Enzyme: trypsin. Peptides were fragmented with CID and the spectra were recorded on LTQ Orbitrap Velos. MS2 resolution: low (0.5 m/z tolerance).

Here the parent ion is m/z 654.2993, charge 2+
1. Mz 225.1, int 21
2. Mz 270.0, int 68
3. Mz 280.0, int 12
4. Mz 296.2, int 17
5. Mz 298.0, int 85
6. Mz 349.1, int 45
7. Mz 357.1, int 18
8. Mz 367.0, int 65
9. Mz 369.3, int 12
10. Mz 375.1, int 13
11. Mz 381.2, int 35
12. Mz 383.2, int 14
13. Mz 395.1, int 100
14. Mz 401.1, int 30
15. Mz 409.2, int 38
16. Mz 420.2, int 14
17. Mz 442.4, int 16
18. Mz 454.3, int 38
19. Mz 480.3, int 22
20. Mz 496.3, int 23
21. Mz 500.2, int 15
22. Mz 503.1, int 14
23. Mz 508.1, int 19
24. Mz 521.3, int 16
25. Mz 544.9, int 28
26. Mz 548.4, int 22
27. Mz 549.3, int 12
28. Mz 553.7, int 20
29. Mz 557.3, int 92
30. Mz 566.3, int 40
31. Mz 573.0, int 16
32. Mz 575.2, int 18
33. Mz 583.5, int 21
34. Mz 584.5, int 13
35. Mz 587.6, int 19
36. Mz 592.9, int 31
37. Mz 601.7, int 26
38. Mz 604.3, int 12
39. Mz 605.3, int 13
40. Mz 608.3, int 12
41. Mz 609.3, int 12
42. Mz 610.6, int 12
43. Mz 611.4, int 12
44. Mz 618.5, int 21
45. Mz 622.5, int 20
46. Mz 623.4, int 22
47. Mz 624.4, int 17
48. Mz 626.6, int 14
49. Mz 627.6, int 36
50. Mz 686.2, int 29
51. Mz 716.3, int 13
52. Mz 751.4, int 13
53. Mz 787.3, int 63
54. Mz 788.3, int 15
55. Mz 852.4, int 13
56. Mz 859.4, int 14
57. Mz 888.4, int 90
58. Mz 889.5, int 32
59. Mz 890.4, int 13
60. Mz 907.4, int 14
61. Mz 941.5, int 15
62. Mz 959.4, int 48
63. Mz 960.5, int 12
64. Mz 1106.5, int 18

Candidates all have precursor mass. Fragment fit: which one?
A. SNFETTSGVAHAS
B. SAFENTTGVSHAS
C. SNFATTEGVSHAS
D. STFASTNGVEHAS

Option: C; peptide: SNFATTEGVSHAS. How many b and y ions match? 8 for A, 10 for B, 19 for C and 4 for D.

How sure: confident
Annotated peaks:
m/z 401.1: y4
m/z 500.2: y5
m/z 557.3: y6
m/z 686.2: y7
m/z 787.3: y8
m/z 888.4: y9
m/z 959.4: y10
m/z 480.3: y10++
m/z 1106.5: y11
m/z 553.7: y11++
m/z 349.1: b3
m/z 420.2: b4
m/z 521.3: b5
m/z 751.4: b7
m/z 907.4: b9
m/z 566.3: b11++
m/z 604.3: b6-H2O
m/z 605.3: b6-NH3
m/z 601.7: b12++ or y12-H2O++
m/z 788.3: y8 iso1
m/z 889.5: y9 iso1
m/z 960.5: y10 iso1